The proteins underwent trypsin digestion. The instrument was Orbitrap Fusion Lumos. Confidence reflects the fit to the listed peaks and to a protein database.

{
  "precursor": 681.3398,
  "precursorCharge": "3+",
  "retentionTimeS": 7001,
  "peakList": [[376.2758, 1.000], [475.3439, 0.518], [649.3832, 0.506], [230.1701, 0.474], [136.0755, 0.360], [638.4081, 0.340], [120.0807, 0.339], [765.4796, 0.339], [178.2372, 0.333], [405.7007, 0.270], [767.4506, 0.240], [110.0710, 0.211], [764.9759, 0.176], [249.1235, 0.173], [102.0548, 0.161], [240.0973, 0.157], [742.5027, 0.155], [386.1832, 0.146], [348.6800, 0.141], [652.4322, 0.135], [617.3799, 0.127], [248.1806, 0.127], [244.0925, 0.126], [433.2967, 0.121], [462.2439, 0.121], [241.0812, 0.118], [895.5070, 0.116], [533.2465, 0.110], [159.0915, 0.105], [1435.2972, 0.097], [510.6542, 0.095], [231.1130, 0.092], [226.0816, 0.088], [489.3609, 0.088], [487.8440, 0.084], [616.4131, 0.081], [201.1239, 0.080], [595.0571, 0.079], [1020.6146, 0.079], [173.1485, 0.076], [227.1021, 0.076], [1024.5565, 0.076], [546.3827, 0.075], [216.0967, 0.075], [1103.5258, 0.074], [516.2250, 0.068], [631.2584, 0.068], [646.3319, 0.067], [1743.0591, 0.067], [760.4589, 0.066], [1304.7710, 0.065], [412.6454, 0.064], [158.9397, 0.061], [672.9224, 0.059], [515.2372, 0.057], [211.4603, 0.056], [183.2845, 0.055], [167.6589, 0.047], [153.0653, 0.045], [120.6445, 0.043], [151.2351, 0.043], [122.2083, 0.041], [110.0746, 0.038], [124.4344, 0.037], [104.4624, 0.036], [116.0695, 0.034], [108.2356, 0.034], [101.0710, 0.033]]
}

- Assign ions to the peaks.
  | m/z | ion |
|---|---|
| 101.07 | a1 |
| 102.05 | Imm-E |
| 120.08 | Imm-F |
| 136.08 | Imm-Y |
| 159.09 | Imm-W |
| 230.17 | intact tag |
| 376.28 | y1 |
| 386.18 | b3 |
| 475.34 | y2 |
| 515.24 | b4-H2O |
| 516.23 | b4-NH3 |
| 533.25 | b4 |
| 638.41 | y3 |
| 646.33 | b5 |
| 767.45 | y4 |
| 895.51 | y5 |
| 1024.56 | y6 |

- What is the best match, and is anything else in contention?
  1) QAWFIENEEQEYVK(+229.16) - 99%

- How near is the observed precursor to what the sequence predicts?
  The theoretical value, m/z 681.3405, yields a relative error of -1.0 ppm.

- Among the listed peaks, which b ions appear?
  b3, b4 and b5.

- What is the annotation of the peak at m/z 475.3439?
  The peak at m/z 475.3439 comes from y2, that is, the last 2 residues (VK), charge 1+.